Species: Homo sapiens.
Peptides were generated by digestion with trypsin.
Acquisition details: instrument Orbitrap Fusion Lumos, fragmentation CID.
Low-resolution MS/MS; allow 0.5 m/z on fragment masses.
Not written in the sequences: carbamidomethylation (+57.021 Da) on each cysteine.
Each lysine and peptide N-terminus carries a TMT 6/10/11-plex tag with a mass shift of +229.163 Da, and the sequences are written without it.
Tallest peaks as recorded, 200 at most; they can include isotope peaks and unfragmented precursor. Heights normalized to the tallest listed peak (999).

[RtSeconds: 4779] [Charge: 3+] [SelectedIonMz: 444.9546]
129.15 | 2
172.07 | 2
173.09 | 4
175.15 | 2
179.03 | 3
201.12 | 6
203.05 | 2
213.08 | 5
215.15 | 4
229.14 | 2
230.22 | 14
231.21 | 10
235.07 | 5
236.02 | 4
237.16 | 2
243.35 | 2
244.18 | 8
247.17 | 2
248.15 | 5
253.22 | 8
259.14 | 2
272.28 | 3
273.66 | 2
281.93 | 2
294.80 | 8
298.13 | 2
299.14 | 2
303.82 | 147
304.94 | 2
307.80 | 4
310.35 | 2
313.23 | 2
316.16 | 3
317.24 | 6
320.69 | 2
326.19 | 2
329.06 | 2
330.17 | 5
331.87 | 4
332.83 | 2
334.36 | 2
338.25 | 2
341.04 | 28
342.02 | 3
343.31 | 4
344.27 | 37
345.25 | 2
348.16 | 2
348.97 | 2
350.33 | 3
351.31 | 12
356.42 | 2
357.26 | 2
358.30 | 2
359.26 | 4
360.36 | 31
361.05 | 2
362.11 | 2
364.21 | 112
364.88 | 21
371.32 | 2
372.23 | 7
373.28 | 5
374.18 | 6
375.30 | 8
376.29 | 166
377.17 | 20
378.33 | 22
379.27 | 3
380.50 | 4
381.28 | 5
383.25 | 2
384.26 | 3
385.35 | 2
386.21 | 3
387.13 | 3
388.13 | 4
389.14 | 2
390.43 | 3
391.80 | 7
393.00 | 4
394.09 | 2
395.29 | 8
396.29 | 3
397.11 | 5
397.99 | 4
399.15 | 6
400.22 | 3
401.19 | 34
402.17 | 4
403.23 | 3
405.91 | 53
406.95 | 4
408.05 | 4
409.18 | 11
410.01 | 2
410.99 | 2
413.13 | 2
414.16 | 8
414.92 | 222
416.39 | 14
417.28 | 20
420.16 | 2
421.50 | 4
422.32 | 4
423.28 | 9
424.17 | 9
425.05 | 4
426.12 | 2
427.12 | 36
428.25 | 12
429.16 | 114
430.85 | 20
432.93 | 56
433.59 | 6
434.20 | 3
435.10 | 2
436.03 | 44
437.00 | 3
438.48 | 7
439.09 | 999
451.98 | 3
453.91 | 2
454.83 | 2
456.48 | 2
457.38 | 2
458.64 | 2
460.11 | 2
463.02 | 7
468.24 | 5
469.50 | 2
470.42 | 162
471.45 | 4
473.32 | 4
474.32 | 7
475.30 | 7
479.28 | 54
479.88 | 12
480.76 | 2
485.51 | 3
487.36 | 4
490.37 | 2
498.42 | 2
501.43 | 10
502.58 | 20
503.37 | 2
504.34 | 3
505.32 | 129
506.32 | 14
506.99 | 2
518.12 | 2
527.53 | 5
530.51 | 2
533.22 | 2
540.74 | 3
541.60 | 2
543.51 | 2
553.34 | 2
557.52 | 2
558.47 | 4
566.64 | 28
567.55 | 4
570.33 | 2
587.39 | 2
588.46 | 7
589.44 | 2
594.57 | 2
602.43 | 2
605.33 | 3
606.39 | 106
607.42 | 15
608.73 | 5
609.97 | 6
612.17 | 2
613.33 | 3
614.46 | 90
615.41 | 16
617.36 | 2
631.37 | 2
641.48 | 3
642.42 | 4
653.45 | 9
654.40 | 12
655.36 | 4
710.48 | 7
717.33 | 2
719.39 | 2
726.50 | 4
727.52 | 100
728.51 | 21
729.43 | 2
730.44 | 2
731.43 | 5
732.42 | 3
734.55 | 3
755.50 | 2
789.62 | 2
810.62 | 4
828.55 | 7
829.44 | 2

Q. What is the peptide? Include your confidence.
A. TVALLTEK, 99%

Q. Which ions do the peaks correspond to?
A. {"303.82": "y3(2+)", "360.36": "y4(2+)", "364.21": "b5(2+)", "376.29": "y1", "377.17": "y1 isotope", "405.91": "b6-18(2+)", "414.92": "b6(2+)", "439.09": "precursor-18(3+)", "470.42": "b7-18(2+)", "479.28": "b7(2+)", "505.32": "y2", "506.32": "y2 isotope", "606.39": "y3", "607.42": "y3 isotope", "614.46": "b4", "615.41": "b4 isotope", "727.52": "b5", "728.51": "b5 isotope"}

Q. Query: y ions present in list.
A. y1, y2, y3 and y4.